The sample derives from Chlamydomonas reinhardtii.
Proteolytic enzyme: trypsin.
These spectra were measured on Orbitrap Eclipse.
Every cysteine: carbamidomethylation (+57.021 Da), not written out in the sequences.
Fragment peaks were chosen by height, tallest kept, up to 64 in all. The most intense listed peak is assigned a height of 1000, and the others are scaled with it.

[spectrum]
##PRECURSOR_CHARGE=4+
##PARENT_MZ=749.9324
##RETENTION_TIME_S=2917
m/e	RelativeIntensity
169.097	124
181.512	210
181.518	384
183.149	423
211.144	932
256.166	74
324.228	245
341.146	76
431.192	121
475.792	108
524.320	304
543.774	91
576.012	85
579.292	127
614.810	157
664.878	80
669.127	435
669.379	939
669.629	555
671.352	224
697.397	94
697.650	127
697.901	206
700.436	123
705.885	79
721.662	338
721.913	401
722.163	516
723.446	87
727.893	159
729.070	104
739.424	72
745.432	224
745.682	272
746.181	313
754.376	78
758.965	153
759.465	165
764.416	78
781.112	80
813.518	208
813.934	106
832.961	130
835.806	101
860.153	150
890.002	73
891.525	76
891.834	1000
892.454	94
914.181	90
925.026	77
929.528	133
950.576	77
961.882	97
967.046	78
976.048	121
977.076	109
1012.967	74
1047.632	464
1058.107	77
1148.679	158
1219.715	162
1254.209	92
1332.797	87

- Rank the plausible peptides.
  - IPLPAFDKYGLGHAALLATPHLQAALGLK | 99%

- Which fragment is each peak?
  y7+ 700.436, y8+ 813.518, y9+ 950.576, y9++ 475.792, y10+ 1047.632, y10++ 524.320, y11+ 1148.679, y12+ 1219.715, y13+ 1332.797, y14++ 723.446, y15++ 758.965, y18++ 891.525, y21++ 1058.107, y24+++ 835.806, y26+++ 891.834, y26++++ 669.127, y27+++ 929.528, y27++++ 697.397, y28+++ 961.882, y28++++ 721.662, b2+ 211.144, b3+ 324.228, b16++ 832.961, b18++ 925.026, a2+ 183.149, precursor-H2O++++ 745.432, precursor-NH3++++ 745.682, int(PA) 169.097, int(AAL) 256.166, int(PAFD) 431.192, y26++++ iso1 669.379, y26++++ iso2 669.629, y27++++ iso1 697.650, y27++++ iso2 697.901, y28++++ iso1 721.913, y28++++ iso2 722.163, y15++ iso1 759.465